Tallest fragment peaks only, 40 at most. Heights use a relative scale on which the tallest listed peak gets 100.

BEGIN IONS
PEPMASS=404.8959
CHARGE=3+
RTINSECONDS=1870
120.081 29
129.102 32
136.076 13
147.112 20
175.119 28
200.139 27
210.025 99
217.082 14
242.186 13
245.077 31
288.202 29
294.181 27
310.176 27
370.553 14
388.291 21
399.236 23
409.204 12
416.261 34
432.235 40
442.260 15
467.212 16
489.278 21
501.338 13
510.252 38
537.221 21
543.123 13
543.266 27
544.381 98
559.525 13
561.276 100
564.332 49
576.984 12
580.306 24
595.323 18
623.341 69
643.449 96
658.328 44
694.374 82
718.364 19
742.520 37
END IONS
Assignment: KIAELPEWAR
How sure: almost certain
Alternative assignments: nothing close
Modifications: none
Formula: C56H89N15O15
Calculated monoisotopic mass: 1211.6663 Da
Error: -0.3 ppm
Intensity explained: 20%
Protein's organism: Chlamydomonas reinhardtii
Measured neutral mass: 1211.666 Da
Assigned peaks: 561.276: y4, 658.328: y5, 432.235: y3, 175.119: y1, 543.266: y4-H2O, 442.260: b4, 242.186: b2
Further peaks fit a co-eluting peptide: LAITDFK [z=2] - 147.112: y1, 294.181: y2, 409.204: y3, 510.252: y4, 623.341: y5, 694.374: y6

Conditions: Sample source (organism): Chlamydomonas reinhardtii. The protein sample was treated with trypsin for digestion. Acquisition was done on Q Exactive HF.